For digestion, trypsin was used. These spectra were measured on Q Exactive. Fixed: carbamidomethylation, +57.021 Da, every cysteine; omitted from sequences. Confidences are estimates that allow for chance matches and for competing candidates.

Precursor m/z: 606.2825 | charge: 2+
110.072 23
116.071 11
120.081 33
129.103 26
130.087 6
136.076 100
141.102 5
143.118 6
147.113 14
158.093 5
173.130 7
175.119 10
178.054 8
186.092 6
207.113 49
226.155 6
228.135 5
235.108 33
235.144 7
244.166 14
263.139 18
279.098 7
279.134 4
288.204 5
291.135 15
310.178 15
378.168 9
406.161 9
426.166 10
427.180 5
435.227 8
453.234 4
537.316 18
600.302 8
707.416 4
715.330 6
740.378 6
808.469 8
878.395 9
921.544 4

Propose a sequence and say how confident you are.
YAVYDFE[+14.0157]YK
Assignment confidence: 0.90
Lower-ranked matches: nothing close

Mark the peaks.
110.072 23 none
116.071 11 none
120.081 33 immonium F
129.103 26 y1-H2O
130.087 6 y1-NH3
136.076 100 immonium Y
141.102 5 none
143.118 6 none
147.113 14 y1
158.093 5 none
173.130 7 none
175.119 10 none
178.054 8 none
186.092 6 none
207.113 49 a2
226.155 6 none
228.135 5 none
235.108 33 b2
235.144 7 VY-CO internal
244.166 14 none
263.139 18 VY internal
279.098 7 YD internal
279.134 4 none
288.204 5 none
291.135 15 FE[+14.0157] internal
310.178 15 y2
378.168 9 VYD internal
406.161 9 DFE[+14.0157] internal
426.166 10 YDF internal
427.180 5 none
435.227 8 y3-H2O
453.234 4 y3
537.316 18 none
600.302 8 y4
707.416 4 none
715.330 6 y5
740.378 6 none
808.469 8 none
878.395 9 y6
921.544 4 none